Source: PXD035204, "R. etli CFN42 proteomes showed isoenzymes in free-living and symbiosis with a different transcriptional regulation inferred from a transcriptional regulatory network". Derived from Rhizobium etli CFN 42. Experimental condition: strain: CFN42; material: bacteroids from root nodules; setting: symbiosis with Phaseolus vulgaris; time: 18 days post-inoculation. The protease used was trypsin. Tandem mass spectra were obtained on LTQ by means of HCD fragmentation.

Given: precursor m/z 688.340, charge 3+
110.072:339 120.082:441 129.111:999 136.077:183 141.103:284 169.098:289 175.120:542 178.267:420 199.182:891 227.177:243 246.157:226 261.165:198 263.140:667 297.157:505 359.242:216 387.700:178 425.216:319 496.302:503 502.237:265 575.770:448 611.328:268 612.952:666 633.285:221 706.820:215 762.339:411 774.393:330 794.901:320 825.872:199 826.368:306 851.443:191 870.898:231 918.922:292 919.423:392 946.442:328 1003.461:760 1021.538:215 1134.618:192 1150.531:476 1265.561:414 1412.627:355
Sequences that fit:
1) LIPAQQFDFGGDYDHLAR (secure)
PTMs: none; Share of listed intensity explained: 77%; Bond coverage: 12 of 17; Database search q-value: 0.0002; Organism: Rhizobium etli; Observed mass: 2061.998 Da
Peak identities:
ion	m/z
imm H	110.07
imm F	120.08
imm Y	136.08
int PA-CO	141.10
int PA	169.10
y1	175.12
a2	199.18
b2	227.18
y2	246.16
int PAQ	297.16
y3	359.24
y6++	387.70
int PAQQ	425.22
y4	496.30
y9++	502.24
y10++	575.77
y5	611.33
y16+++	612.95
y11++	633.29
y12++	706.82
y13-NH3++	762.34
y6	774.39
y14-H2O++	825.87
y14-NH3++	826.37
y16++	918.92
y16++ iso1	919.42
y8	946.44
y9	1003.46
y10	1150.53
y11	1265.56
y12	1412.63